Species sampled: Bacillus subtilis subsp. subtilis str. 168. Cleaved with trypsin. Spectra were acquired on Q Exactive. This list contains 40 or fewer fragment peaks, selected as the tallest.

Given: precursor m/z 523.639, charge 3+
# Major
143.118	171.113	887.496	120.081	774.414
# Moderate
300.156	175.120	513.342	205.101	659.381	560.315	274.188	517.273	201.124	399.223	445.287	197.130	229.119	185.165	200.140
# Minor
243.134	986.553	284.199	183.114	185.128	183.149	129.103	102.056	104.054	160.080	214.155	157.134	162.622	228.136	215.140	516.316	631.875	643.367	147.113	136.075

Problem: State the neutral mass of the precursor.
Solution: 1567.895 Da, from (m/z − 1.00728) × 3.

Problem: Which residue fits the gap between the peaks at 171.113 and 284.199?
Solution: A gap of 113.086 fits leucine or isoleucine (L/I), residue mass 113.084.

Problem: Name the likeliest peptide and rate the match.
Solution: GLIGLEVLDVDAAKR
ID confidence: 99%
Other possibilities: none

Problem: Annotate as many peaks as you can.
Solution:
- 102.06: E immonium
- 143.12: a2+
- 171.11: b2+
- 175.12: y1+
- 200.14: int AK
- 201.12: int EV-CO
- 215.14: int LE-CO
- 229.12: int EV
- 243.13: int LE
- 284.20: b3+
- 300.16: int GLE
- 399.22: int GLEV
- 445.29: y4+
- 560.32: y5+
- 643.37: y12++
- 659.38: y6+
- 774.41: y7+
- 887.50: y8+
- 986.55: y9+

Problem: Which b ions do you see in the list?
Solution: b2 and b3.

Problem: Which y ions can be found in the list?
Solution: y1, y4, y5, y6, y7, y8, y9 and y12.

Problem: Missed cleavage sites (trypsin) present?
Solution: The enzyme failed to cut after K14, giving a count of 1.